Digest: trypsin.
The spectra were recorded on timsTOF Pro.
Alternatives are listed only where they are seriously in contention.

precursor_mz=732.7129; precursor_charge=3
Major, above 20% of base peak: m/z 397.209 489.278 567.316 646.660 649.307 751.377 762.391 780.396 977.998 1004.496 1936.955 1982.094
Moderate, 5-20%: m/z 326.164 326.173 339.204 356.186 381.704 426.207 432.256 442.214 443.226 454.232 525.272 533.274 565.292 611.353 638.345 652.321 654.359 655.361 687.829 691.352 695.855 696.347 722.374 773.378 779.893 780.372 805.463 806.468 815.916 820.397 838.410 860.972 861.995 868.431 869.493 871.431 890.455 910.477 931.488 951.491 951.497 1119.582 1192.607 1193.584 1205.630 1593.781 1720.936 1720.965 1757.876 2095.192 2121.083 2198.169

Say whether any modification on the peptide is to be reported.
Yes, it has carbamidomethylation on C16.

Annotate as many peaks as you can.
432.256 y4+ | 489.278 y5+ +G | 649.307 y6+ +C(cam) | 762.391 y7+ +L | 381.704 y7++ | 890.455 y8+ +Q | 1004.496 y9+ +N | 695.855 y12++ +WSL | 779.893 y14++ +PA | 977.998 y18++ | 339.204 b4+ | 567.316 b6+ +VE | 638.345 b7+ +A | 722.374 y13-H2O++ | 871.431 y16-NH3++ | 1936.955 y18-H2O+ | 326.173 int. PVE | 397.209 int. PVEA | 443.226 int. SLNQ

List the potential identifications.
AGIPVEAPAWSLNQLC(cam)GSGLR
Match probability: 99%
Close rivals: none in contention

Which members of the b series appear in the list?
b4, b6 and b7.

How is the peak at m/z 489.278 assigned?
Ion y5+ is the peak at m/z 489.278: the last 5 residues (GSGLR), charge 1+.

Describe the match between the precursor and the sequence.
The theoretical m/z is 732.7125, which gives an error of +0.5 ppm.

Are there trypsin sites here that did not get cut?
Missed sites: 0.